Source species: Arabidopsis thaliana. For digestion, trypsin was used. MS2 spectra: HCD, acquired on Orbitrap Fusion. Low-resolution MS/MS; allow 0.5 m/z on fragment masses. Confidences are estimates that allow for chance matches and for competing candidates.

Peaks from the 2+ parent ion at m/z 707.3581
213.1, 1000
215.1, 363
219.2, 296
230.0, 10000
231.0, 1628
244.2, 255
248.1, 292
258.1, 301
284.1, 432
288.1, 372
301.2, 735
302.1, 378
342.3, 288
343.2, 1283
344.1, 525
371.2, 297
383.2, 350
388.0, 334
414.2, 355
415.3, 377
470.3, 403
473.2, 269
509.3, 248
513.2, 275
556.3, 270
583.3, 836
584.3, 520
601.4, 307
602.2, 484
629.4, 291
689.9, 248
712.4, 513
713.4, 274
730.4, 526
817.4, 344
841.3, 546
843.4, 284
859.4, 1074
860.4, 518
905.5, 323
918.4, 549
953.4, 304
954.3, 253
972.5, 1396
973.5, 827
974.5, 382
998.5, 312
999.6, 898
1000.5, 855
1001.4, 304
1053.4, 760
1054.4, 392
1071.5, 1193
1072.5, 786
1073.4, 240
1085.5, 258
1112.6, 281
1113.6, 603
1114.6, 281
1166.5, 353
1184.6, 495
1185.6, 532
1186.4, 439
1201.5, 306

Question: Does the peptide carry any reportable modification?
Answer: No modifications to list.

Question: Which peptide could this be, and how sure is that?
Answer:
1. DVEEEKEIVLPN, 0.99

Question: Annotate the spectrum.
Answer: 230.0 = y2, 972.5 = b8, 343.2 = y3, 1071.5 = b9, 859.4 = b7, 213.1 = y2-NH3, 973.5 = b8 iso1, 1072.5 = b9 iso1, 841.3 = b7-H2O, 730.4 = b6, 344.1 = b3, 860.4 = b7 iso1, 712.4 = b6-H2O, 1184.6 = b10, 602.2 = b5, 215.1 = b2, 1166.5 = b10-H2O, 473.2 = b4